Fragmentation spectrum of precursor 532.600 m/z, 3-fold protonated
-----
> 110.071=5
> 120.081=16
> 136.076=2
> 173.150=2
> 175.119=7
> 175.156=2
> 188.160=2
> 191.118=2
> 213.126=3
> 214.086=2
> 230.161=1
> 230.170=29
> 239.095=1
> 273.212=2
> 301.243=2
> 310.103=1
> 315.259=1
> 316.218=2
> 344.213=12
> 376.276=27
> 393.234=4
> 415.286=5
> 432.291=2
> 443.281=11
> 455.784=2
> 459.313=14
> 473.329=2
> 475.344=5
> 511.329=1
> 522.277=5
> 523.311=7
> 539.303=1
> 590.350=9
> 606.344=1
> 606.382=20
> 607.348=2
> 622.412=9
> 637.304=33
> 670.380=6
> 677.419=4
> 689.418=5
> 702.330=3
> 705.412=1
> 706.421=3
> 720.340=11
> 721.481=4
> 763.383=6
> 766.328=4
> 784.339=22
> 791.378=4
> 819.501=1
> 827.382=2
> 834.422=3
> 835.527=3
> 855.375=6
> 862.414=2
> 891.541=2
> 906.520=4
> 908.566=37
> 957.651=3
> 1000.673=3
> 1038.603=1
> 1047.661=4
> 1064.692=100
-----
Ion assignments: y1 (376.276), y2 (523.311), y3 (670.380), b1 (393.234), b2 (522.277), b3 (637.304), b4 (784.339), b5 (855.375), y2-64 (459.313), y3-64 (606.382), y4-64 (677.419), b4-64 (720.340), b4-18 (766.328), b5-64 (791.378), b6-64 (862.414), a5 (827.382), imm. F (120.081), imm. Y (136.076), tag ion (230.170)
Leading candidate: (tmt)-YEDM(ox)AAFM(ox)K(tmt) (confidence 0.99)
Bond coverage: 8 of 8 | Source protein: 14-3-3 protein sigma (SFN, P31947) | Residues: 19-27 | Stretches of unproven order: none

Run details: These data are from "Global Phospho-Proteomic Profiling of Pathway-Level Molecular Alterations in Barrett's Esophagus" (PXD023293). The analysed material came from Homo sapiens. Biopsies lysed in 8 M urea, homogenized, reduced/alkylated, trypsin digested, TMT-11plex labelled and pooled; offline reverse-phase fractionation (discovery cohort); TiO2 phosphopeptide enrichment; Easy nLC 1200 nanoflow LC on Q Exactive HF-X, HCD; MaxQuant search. The sample: material: esophageal biopsy; multiplexed: Barrett's esophagus, paired adjacent normal and non-Barrett's control biopsies. Digestion protease: trypsin. Acquired on Q Exactive HF-X. Fragments with a clear isotope pattern were recalculated as singly charged ions.